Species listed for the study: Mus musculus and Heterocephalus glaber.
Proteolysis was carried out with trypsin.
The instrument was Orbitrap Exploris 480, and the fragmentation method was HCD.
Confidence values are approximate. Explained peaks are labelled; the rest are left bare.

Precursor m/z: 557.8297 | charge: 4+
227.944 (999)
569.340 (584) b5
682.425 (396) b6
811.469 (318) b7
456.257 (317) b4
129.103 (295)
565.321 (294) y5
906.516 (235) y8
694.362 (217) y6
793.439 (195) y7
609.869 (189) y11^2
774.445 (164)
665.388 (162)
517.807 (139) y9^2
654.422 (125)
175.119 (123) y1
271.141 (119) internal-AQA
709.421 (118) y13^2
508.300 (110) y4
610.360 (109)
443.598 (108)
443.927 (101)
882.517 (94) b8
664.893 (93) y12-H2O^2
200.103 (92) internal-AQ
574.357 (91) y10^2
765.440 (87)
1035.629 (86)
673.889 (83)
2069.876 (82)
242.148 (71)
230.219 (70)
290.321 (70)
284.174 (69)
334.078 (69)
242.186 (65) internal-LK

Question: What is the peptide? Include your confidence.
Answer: LRADLLEAQALKLVEGPHVR
Estimated confidence: 99%

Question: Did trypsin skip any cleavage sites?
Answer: 2, after R2 and K12.

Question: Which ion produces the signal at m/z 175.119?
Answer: m/z 175.119 is y1: the last residue (R), charge 1+.

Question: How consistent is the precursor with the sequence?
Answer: The error is +4.3 ppm relative to the theoretical m/z of 557.8273.